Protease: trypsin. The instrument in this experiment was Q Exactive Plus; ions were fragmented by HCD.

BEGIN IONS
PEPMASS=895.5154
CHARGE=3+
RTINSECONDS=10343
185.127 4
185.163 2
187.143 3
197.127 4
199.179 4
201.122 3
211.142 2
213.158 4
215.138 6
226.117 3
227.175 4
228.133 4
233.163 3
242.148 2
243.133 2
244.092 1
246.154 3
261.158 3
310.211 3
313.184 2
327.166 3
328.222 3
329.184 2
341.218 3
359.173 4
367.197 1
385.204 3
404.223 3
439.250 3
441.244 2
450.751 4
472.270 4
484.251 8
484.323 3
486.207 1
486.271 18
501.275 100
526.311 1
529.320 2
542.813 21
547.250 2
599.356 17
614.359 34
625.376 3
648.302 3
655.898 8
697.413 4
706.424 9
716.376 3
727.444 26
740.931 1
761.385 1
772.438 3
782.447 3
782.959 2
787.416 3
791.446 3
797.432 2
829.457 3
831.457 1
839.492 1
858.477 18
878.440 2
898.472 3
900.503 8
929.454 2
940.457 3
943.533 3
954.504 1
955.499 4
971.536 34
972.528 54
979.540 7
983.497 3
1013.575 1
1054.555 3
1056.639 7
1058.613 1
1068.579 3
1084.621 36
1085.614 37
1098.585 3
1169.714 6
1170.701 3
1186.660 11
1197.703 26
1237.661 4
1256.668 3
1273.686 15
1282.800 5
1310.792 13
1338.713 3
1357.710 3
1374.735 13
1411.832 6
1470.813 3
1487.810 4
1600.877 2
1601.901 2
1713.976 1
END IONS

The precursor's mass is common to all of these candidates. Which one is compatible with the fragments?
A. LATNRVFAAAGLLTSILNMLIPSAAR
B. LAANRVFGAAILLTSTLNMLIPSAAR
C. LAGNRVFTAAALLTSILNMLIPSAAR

Option B.

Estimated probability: 0.99
Peak labels: 185.127 (b2+), 187.143 (int. LT-CO), 197.127 (int. LT-H2O), 199.179 (int. IL-CO), 211.142 (int. IP), 215.138 (int. LT), 227.175 (int. IL), 228.133 (int. LN), 246.154 (y2+), 310.211 (int. LLT-H2O), 313.184 (int. GAAI), 327.166 (int. PSAA), 328.222 (int. LLT), 359.173 (int. LNM), 404.223 (y4+), 450.751 (b9++), 484.251 (y5-NH3+), 486.271 (b10++), 501.275 (y5+), 526.311 (b5+), 542.813 (b11++), 599.356 (b12++), 614.359 (y6+), 625.376 (b6+), 655.898 (b13++), 697.413 (b14-H2O++), 706.424 (b14++), 727.444 (y7+), 740.931 (b15-H2O++), 772.438 (b7+), 791.446 (b16-H2O++), 829.457 (b8+), 858.477 (y8+), 900.503 (b9+), 954.504 (b10-NH3+), 955.499 (y9-NH3+), 971.536 (b10+), 972.528 (y9+), 979.540 (b19++), 1068.579 (y10-NH3+), 1084.621 (b11+), 1085.614 (y10+), 1169.714 (a12+), 1186.660 (y11+), 1197.703 (b12+), 1256.668 (y12-NH3+), 1273.686 (y12+), 1282.800 (a13+), 1310.792 (b13+), 1357.710 (y13-NH3+), 1374.735 (y13+), 1411.832 (b14+), 1470.813 (y14-NH3+), 1487.810 (y14+), 1600.877 (y15+), 1713.976 (y16+)